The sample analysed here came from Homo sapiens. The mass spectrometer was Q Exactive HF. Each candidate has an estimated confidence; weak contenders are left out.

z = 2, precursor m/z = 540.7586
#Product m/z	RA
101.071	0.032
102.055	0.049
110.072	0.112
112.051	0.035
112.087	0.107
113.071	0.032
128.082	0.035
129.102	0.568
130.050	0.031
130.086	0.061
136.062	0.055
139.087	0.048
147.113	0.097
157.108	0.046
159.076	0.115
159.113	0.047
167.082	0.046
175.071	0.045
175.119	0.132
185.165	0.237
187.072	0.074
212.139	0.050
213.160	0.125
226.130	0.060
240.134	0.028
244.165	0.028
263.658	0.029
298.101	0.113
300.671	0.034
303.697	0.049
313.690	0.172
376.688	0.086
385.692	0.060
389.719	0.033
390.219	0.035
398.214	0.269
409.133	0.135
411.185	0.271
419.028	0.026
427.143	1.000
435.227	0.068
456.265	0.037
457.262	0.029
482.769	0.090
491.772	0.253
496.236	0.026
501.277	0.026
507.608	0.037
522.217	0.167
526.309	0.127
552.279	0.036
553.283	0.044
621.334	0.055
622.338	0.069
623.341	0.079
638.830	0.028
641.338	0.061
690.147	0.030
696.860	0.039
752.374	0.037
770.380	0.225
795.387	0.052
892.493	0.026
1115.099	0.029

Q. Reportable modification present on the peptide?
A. Yes, phosphorylation on S8.

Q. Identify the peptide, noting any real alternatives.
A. {"LVEDKPGS[+79.9663]R": "99%"}

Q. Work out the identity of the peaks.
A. 102.055 (imm(E)), 112.087 (imm(R-NH3)), 157.108 (y1-H2O), 175.119 (y1), 185.165 (a2), 213.160 (b2), 263.658 (y5-H3PO4²⁺), 385.692 (y7-H3PO4²⁺), 398.214 (y4-H3PO4), 435.227 (y8-H3PO4²⁺), 491.772 (precursor-H3PO4²⁺), 526.309 (y5-H3PO4), 641.338 (y6-H3PO4), 770.380 (y7-H3PO4)

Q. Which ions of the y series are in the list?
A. y1.

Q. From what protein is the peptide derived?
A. Serine/arginine-rich splicing factor 4 (SRSF4, Q08170), residues 172 to 180.